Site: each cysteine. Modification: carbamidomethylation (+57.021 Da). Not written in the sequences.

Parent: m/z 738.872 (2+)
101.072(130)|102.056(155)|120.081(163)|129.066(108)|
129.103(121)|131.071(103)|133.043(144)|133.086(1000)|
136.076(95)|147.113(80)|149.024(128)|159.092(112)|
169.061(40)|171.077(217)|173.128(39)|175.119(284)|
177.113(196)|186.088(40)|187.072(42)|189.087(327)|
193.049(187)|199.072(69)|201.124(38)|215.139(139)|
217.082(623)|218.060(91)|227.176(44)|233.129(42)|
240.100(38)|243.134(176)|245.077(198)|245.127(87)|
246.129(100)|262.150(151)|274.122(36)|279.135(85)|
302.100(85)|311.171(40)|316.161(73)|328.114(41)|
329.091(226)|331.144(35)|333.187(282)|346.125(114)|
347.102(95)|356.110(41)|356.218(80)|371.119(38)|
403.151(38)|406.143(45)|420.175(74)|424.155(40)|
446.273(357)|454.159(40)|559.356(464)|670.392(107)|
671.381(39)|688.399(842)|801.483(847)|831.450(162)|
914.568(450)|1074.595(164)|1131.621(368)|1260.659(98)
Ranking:
  TDEGCLIEILASR, near certain, 99%
Calculated monoisotopic mass: 1475.7290 Da | Protein match: Annexin A4 (ANXA4, P09525) | Organism: Homo sapiens | Neutral mass: 1475.729 Da | Order not shown by the fragments: T1-D2
Marked peaks: y1 175.119 | y2 262.150 | y3 333.187 | y4 446.273 | y5 559.356 | y6 688.399 | y7 801.483 | y8 914.568 | y9 1074.595 | y10 1131.621 | y11 1260.659 | b2 217.082 | b3 346.125 | b4 403.151 | y2-17 245.127 | y3-17 316.161 | y6-18 670.392 | b2-18 199.072 | b3-18 328.114 | a2 189.087 | internal EG-18 169.061 | internal EG 187.072 | internal IE-28 215.139 | internal GC 218.060 | internal LI 227.176 | internal IE 243.134 | internal DE 245.077 | internal CL-28 246.129 | internal CL 274.122 | internal DEG 302.100 | internal EGC-18 329.091 | internal GCL 331.144 | internal EGC 347.102 | internal LIE 356.218 | immonium E 102.056 | immonium C(cam) 133.043

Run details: Species sampled: Homo sapiens. Sample conditions: material: primary macrophages; treatment: uninfected; time: 6 h; extract: phosphopeptide enrichment (iron affinity); method: Q Exactive positive DDA top10 HCD, 110 min gradient. Tandem mass spectra were obtained by HCD.